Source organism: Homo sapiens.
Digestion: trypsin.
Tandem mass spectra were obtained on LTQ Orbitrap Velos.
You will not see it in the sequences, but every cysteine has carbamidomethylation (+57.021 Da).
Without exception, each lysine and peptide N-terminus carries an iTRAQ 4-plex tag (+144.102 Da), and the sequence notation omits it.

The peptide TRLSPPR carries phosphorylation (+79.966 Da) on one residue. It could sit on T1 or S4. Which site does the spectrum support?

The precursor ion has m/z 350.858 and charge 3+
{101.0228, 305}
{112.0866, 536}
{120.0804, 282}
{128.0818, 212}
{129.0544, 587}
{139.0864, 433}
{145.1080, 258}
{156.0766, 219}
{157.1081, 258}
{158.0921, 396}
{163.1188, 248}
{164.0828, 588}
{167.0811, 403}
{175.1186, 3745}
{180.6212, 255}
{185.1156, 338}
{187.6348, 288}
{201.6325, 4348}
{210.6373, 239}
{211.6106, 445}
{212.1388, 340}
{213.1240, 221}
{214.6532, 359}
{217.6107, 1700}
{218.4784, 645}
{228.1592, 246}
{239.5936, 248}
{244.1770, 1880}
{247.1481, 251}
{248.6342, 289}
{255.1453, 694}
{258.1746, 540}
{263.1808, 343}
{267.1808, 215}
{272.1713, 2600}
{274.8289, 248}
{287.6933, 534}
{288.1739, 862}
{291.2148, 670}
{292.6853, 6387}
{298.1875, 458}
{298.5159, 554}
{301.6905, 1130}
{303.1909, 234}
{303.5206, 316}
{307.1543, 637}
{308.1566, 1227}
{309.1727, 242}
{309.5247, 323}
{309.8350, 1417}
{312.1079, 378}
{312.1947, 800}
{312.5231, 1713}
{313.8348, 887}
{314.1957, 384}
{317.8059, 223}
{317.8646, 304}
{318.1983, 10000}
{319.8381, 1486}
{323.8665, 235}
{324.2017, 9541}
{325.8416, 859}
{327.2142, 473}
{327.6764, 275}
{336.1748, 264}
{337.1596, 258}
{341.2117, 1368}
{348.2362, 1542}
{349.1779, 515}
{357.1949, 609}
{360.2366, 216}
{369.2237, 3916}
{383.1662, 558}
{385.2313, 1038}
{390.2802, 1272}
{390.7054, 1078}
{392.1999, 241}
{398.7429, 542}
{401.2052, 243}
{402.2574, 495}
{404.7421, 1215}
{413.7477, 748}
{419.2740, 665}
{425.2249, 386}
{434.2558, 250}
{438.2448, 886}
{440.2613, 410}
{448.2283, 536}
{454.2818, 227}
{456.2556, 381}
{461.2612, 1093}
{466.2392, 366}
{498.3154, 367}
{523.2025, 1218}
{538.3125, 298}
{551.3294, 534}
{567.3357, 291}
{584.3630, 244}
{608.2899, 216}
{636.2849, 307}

The answer is S4, corresponding to TRLS[Phospho]PPR. b2++ at 201.6325, b3++ at 258.1746 and b2 at 402.2574 can be explained by S4 but not by T1.

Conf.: very strong
Fragment assignments: 112.0866 [Imm-R-NH3], 145.1080 [whole tag], 157.1081 [y1-H2O], 158.0921 [y1-NH3], 175.1186 [y1], 185.1156 [y3++], 201.6325 [b2++], 255.1453 [y2-NH3], 258.1746 [b3++], 272.1713 [y2], 292.6853 [b4-H3PO4++], 318.1983 [precursor-H3PO4+++], 341.2117 [b5-H3PO4++], 369.2237 [y3], 385.2313 [b2-NH3], 402.2574 [b2], 438.2448 [y4-H3PO4], 498.3154 [b3-NH3], 551.3294 [y5-H3PO4], 584.3630 [b4-H3PO4]